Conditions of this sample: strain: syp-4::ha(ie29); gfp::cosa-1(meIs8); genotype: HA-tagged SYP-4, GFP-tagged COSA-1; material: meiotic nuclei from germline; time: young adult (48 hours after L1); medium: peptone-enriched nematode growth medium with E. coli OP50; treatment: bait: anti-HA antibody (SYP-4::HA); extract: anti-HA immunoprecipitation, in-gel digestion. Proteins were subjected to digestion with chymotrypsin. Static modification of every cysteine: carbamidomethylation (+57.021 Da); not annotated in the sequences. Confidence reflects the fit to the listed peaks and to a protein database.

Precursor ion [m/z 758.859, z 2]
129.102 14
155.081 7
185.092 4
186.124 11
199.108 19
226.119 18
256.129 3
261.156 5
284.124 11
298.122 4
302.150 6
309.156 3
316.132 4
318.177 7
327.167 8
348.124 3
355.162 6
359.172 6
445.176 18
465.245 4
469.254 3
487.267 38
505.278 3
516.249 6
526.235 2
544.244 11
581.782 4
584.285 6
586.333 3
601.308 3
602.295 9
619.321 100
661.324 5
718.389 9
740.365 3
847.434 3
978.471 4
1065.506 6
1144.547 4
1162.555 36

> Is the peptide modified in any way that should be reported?
No, none to report.

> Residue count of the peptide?
It has 15 residues.

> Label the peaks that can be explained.
261.156  y2 +KN
318.177  y3 +G
465.245  y4 +F
619.321  y6 +PG
718.389  y7 +V
847.434  y8 +E
978.471  y9 +M
1065.506  y10 +S
1162.555  y11 +P
581.782  y11(2+)
226.119  b3 +AGP
355.162  b4 +E
602.295  y6-NH3
1144.547  y11-H2O
327.167  a4
155.081  internal-GP
185.092  internal-PS
186.124  internal-GK
284.124  internal-GPE
298.122  internal-PSM-H2O
302.150  internal-PGF
316.132  internal-PSM
348.124  internal-SME
359.172  internal-PGFG
445.176  internal-EPSM
487.267  internal-PGFGK
544.244  internal-PSMEV

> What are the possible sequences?
AGPEPSMEVPGFGKN
How sure: 0.99

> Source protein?
Prion-like-(Q/N-rich)-domain-bearing protein (pqn-70, Q7JLH5), residues 144 to 158.

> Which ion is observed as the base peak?
That's y6 at m/z 619.321, in other words the last 6 residues (PGFGKN), charge 1+.